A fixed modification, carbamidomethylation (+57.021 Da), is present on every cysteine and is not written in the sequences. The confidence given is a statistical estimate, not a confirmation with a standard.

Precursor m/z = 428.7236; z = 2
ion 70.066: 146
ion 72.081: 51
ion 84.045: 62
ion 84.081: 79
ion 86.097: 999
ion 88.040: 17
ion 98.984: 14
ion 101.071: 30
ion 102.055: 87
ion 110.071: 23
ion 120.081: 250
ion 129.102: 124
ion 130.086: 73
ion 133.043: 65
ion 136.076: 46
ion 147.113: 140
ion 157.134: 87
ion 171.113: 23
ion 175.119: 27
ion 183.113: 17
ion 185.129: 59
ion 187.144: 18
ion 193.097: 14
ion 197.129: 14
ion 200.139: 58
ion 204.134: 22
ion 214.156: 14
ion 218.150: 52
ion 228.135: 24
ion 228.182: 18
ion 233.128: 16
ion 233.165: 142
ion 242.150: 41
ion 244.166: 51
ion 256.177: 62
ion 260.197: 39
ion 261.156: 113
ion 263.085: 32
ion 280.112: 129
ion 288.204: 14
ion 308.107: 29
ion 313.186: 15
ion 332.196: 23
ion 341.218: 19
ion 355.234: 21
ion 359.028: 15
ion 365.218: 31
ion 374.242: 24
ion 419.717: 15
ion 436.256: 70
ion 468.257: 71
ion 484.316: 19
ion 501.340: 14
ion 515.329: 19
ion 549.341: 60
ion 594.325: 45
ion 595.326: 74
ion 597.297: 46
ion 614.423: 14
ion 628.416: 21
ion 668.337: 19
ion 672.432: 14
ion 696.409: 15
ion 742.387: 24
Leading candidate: CFIAFAK
Reliability: very high
Runners-up: none in contention
PTMs: only the fixed ones; Molecular formula: C41H61N9O9S; Theoretical neutral mass: 855.4313 Da; Cleavages seen: 6 of 6; Protein: Uncharacterized protein (NEMVEDRAFT_v1g245535, A7SIT4); Location: 139-145; Protein's organism: Nematostella vectensis; Residues whose order the peaks leave open: none
Peak annotations: 84.081 imm K-NH3 | 86.097 imm L/I | 120.081 imm F | 129.102 y1-H2O | 130.086 y1-NH3 | 133.043 a1 | 147.113 y1 | 157.134 int IA-CO | 185.129 int IA | 200.139 y2-H2O | 218.150 y2 | 280.112 a2 | 308.107 b2 | 332.196 int FIA | 365.218 y3 | 419.717 precursor-H2O++ | 436.256 y4 | 549.341 y5 | 696.409 y6

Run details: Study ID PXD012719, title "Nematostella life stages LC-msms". This one is from Nematostella vectensis. Digestion of the proteins employed trypsin. Note that the data were acquired on Q Exactive with HCD fragmentation.